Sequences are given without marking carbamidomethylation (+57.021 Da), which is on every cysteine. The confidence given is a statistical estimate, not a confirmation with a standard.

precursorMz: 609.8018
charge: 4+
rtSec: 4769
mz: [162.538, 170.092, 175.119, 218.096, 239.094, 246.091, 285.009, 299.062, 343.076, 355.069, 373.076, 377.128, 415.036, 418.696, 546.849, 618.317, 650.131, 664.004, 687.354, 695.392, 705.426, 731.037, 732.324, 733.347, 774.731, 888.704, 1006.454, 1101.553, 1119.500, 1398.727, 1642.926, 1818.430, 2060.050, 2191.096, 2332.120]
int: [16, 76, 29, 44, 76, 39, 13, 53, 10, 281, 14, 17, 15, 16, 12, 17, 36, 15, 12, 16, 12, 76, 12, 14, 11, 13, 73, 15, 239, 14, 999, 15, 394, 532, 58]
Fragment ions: 175.119 -> y1+ | 695.392 -> y12++ | 1642.926 -> y14+ | 2060.050 -> y18+ | 687.354 -> y18+++ | 2191.096 -> y19+ | 731.037 -> y19+++ | 246.091 -> b2+ | 377.128 -> b3+ | 218.096 -> a2+
Sequence: NMMAACDPRHGRYLTVAAVFR
How sure: 90%
PTMs: only the fixed ones
Elemental formula: C104H166N34O28S3
Calculated mass: 2435.1773 Da
Mass error: +0.3 ppm
Bonds covered: 5 of 20

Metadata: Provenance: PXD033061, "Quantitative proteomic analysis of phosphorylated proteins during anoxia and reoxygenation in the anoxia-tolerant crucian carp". This one is from Carassius carassius. Conditions of this sample: material: brain; extract: phosphopeptides (TiO2 enrichment). Digested with trypsin. Acquisition was done on Q Exactive.